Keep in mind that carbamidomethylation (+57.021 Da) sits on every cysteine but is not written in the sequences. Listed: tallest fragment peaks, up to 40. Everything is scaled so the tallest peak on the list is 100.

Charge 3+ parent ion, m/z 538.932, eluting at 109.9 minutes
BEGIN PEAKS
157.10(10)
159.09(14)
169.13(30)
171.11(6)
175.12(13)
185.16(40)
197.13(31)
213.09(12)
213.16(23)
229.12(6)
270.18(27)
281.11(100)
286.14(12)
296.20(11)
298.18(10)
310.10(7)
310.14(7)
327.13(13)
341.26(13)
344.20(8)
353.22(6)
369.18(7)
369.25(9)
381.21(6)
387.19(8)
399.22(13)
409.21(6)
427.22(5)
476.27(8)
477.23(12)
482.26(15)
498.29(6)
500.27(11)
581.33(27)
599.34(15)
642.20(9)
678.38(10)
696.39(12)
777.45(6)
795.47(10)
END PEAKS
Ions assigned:
175.12,y1
476.27,y4
Top candidate: EDLNPLEEAQGIMR
ID confidence: uncertain
Likely interfering peptide: VLGVETPVFD, 2+, precursor 538.29. Ions: b2 213.16, b3 270.18, y2 281.11, b4 369.25, y4 477.23, b5 498.29, b6 599.34, b7 696.39

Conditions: Sample from Cupriavidus metallidurans CH34. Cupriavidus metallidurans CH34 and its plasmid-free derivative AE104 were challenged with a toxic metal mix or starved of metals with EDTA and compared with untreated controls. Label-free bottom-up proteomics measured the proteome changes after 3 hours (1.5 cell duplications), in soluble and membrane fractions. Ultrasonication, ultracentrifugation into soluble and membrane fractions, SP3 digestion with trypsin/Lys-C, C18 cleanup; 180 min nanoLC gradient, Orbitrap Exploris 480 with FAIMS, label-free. Experimental condition: medium: Tris-buffered mineral salt medium with sodium gluconate. Protease: trypsin. Fragment spectra were generated by HCD and measured on Orbitrap Exploris 480.